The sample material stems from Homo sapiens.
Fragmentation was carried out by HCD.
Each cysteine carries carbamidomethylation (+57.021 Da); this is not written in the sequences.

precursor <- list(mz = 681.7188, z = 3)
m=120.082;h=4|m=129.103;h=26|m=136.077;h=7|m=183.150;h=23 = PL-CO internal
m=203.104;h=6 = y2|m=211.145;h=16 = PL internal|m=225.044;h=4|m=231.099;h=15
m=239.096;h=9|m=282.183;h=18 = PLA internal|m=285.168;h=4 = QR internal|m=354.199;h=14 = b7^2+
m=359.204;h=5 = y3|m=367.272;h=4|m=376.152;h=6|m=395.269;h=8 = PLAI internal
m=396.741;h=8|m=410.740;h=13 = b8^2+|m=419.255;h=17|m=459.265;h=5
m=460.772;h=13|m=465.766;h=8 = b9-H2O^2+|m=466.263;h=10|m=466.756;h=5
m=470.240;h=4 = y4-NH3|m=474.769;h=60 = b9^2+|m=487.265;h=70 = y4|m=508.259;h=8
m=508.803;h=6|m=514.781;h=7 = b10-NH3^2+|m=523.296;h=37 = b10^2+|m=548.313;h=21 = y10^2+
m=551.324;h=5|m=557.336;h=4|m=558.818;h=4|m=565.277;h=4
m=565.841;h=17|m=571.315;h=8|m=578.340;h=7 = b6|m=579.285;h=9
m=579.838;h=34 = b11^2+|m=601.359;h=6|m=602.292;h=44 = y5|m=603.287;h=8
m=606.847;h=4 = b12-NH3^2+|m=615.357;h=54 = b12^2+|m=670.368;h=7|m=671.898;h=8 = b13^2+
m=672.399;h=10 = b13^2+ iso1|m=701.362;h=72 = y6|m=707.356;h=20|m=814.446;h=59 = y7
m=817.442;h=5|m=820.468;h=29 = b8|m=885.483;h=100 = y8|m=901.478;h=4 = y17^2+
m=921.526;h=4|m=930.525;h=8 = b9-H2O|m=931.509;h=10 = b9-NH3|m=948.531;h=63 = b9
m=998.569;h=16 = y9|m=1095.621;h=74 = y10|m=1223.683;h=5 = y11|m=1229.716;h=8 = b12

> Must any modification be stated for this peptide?
Nope.

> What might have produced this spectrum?
KLAAGHELQPLAIVDQRPS - secure

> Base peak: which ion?
The peak at m/z 885.483 comes from y8, that is, the last 8 residues (AIVDQRPS), charge 1+.

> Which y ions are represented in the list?
y2, y3, y4, y5, y6, y7, y8, y9, y10, y11 and y17.

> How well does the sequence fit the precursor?
The theoretical m/z is 681.7164, which gives an error of +3.6 ppm.

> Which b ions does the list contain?
b6, b7, b8, b9, b10, b11, b12 and b13.